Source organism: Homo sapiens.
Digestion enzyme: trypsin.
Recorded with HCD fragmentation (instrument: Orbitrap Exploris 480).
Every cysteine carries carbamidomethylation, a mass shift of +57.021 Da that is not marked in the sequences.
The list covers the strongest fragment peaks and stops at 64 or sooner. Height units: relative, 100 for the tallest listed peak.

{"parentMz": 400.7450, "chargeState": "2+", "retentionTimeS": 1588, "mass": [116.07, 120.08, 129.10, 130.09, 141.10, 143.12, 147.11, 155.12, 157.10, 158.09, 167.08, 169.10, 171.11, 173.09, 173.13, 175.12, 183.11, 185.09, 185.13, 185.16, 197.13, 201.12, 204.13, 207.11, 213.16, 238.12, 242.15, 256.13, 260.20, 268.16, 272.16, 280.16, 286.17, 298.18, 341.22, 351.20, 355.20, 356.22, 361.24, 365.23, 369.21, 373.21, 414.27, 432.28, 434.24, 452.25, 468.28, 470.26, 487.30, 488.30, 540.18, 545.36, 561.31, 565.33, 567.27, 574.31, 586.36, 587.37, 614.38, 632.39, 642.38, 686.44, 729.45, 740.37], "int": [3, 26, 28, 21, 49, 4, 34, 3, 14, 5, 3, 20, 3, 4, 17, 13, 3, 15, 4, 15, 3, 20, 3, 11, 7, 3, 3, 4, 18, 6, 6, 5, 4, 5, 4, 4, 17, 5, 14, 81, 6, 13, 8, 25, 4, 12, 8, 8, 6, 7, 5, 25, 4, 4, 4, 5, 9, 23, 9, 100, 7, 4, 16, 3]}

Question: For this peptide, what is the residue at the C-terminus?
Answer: K, that is, lysine.

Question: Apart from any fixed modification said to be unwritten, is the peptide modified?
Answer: None.

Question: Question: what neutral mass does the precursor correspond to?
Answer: Multiplying (m/z − 1.00728) by 2 gives a neutral mass of 799.475 Da.

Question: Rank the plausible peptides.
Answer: APSIATIK
Conf.: confident, 98%

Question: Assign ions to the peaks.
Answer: {"129.10": "y1-18", "130.09": "y1-17", "141.10": "a2", "147.11": "y1", "157.10": "internal PS-28", "167.08": "internal PS-18", "169.10": "b2", "173.09": "internal AT", "173.13": "internal SI-28", "183.11": "internal SI-18", "185.09": "internal PS", "185.13": "internal IA", "201.12": "internal SI", "238.12": "b3-18", "256.13": "b3", "260.20": "y2", "268.16": "internal IAT-18", "272.16": "internal SIA", "280.16": "internal PSI-18", "286.17": "internal IAT", "298.18": "internal PSI", "341.22": "a4", "351.20": "b4-18", "356.22": "y7-18^2", "361.24": "y3", "365.23": "y7^2", "369.21": "b4", "373.21": "internal SIAT", "414.27": "y4-18", "432.28": "y4", "470.26": "internal PSIAT", "545.36": "y5", "614.38": "y6-18", "632.39": "y6", "729.45": "y7"}

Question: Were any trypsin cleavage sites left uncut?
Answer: Count: 0.

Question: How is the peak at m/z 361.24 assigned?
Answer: Assignment for m/z 361.24: y3, i.e. the last 3 residues (TIK), charge 1+.

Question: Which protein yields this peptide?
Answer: Rapamycin-insensitive companion of mTOR (RICTOR, Q6R327), residues 1305 to 1312; the same sequence is also encoded elsewhere (other genes: 1).